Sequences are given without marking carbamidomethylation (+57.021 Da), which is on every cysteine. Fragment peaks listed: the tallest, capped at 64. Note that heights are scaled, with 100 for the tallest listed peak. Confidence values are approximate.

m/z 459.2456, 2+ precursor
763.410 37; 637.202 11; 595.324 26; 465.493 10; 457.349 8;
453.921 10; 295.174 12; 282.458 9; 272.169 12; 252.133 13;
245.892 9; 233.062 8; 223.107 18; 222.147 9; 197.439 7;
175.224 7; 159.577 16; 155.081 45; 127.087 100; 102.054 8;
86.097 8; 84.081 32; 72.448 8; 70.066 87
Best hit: GPPAPPEPR (95%)
Modified residues: none
Precursor mass error: -0.0 ppm
Bond coverage: 4 of 8
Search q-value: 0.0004
From protein: Complement C1q tumor necrosis factor-related protein 4 (C1QTNF4, Q9BXJ3)
Residues whose order the peaks leave open: G1-P2, P5-E7, P8-R9
Fragment matches:
763.410 37 [y7]; 637.202 11 [unknown]; 595.324 26 [y5]; 465.493 10 [unknown]; 457.349 8 [unknown];
453.921 10 [unknown]; 295.174 12 [unknown]; 282.458 9 [unknown]; 272.169 12 [y2]; 252.133 13 [b3];
245.892 9 [unknown]; 233.062 8 [unknown]; 223.107 18 [unknown]; 222.147 9 [unknown]; 197.439 7 [unknown];
175.224 7 [unknown]; 159.577 16 [unknown]; 155.081 45 [b2]; 127.087 100 [a2]; 102.054 8 [imm(E)];
86.097 8 [unknown]; 84.081 32 [unknown]; 72.448 8 [unknown]; 70.066 87 [imm(P)]

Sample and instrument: Derived from Homo sapiens. Conditions of this sample: material: cerebrospinal fluid. Enzyme used for proteolysis: trypsin. The measurements were made on Q Exactive. Note that fragments of known charge are reported as if singly charged.